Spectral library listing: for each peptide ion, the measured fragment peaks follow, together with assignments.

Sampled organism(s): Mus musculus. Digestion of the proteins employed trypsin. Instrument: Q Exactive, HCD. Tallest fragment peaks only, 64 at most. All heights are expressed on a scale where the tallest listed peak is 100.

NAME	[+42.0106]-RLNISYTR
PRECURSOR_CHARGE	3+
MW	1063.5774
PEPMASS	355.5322
1) 74.060[4] Imm-T
2) 84.045[7]
3) 84.081[14]
4) 86.093[3]
5) 86.097[100] Imm-L/I
6) 87.055[6] Imm-N
7) 88.039[5]
8) 89.060[2]
9) 91.057[9]
10) 99.044[13]
11) 102.055[3]
12) 104.107[12]
13) 110.071[3]
14) 112.087[5] Imm-R-NH3
15) 113.060[3]
16) 115.086[4]
17) 120.081[18]
18) 129.102[19]
19) 133.602[3]
20) 136.075[20] Imm-Y
21) 144.076[3]
22) 147.112[7]
23) 158.092[5] y1-NH3
24) 172.132[4]
25) 173.128[2] internal-IS-CO
26) 175.118[23] y1
27) 177.101[7]
28) 183.112[4] internal-IS-H2O
29) 199.118[3] b1
30) 201.123[4] internal-IS
31) 213.626[4] b3 2+
32) 223.107[9] internal-SY-CO
33) 247.657[9]
34) 251.101[2] internal-SY
35) 259.139[10] y2-NH3
36) 260.195[5]
37) 265.118[3] internal-YT
38) 268.978[3]
39) 270.837[3]
40) 274.186[2]
41) 276.166[16] y2
42) 285.009[23]
43) 288.848[14]
44) 290.680[2]
45) 302.881[8]
46) 306.859[9]
47) 312.202[8] b2
48) 332.838[17]
49) 360.167[3]
50) 398.249[12] a3
51) 408.234[3] b3-H2O
52) 412.061[2]
53) 412.096[2]
54) 412.191[2]
55) 422.202[3] y3-NH3
56) 426.245[66] b3
57) 439.229[39] y3
58) 472.274[4]
59) 484.324[4]
60) 508.249[4] y4-H2O
61) 511.334[19] a4
62) 526.261[37] y4
63) 539.329[16] b4
64) 686.382[4]
Reliability: 85%